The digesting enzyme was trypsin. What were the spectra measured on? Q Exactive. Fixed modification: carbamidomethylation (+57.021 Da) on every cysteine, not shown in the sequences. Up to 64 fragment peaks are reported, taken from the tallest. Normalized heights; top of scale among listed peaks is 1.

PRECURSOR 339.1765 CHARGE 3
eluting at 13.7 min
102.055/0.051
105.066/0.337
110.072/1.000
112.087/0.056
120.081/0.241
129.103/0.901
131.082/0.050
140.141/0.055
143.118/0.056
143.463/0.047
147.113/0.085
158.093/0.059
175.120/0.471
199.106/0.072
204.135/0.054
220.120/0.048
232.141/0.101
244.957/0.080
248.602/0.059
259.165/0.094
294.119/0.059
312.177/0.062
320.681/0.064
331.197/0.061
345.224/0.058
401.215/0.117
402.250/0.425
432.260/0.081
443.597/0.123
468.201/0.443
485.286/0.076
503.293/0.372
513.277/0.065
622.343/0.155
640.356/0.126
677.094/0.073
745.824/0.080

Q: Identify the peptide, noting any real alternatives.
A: KSCHTGLGR
Match confidence: 0.99

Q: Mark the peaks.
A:
175.120 y1 +R
232.141 y2 +G
345.224 y3 +L
402.250 y4 +G
503.293 y5 +T
640.356 y6 +H
320.681 y6²⁺
158.093 y1-NH3
485.286 y5-H2O
622.343 y6-H2O
199.106 b2-NH3
248.602 b4-NH3²⁺
110.072 immonium H
112.087 immonium R-NH3

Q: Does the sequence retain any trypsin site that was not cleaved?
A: 1 missed: after K1.

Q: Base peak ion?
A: m/z: 110.072 | Ion: immonium H | Description: the immonium ion of histidine